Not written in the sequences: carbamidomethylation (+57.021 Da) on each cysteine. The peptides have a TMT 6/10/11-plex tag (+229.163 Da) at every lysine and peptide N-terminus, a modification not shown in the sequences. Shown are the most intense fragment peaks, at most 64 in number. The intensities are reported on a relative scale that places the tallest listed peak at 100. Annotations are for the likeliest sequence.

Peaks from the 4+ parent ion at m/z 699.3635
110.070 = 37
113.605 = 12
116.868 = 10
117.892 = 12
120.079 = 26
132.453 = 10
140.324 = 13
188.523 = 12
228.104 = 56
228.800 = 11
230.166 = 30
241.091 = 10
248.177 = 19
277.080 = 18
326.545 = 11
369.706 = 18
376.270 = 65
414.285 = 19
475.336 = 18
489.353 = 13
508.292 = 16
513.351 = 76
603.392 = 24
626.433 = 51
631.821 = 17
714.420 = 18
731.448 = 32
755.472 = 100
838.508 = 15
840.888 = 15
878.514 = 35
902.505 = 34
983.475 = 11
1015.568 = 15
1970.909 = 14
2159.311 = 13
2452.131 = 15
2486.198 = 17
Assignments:
| m/z | ion |
|---|---|
| 376.270 | y1 |
| 475.336 | y2 |
| 603.392 | y3 |
| 731.448 | y4 |
| 878.514 | y5 |
| 1015.568 | y6 |
| 508.292 | y6²⁺ |
| 631.821 | y8²⁺ |
| 840.888 | y12²⁺ |
| 414.285 | b2 |
| 513.351 | b3 |
| 626.433 | b4 |
| 755.472 | b5 |
| 902.505 | b6 |
| 714.420 | y4-NH3 |
| 838.508 | b6-CH4SO |
| 277.080 | internal-EM(ox) |
| 110.070 | imm(H) |
| 120.079 | imm(F) |
| 230.166 | tag ion |
Best candidate: ALVIEM(ox)VLATDMSCHFQQVK
Estimated probability: 99%
Precursor error: -13.7 ppm
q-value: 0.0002
Protein match: Dual specificity calcium/calmodulin-dependent 3',5'-cyclic nucleotide phosphodiesterase 1B (Pde1b, Q01065)
Neutral mass: 2793.425 Da

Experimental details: The sample under study is from Mus musculus. Sample conditions: run type: fraction series; material: striatum; mixed conditions: vehicle + L-dopa and sitagliptin + L-dopa; fraction: fraction 07. The digesting enzyme was trypsin. MS instrument: Orbitrap Exploris 240 | fragmentation: HCD.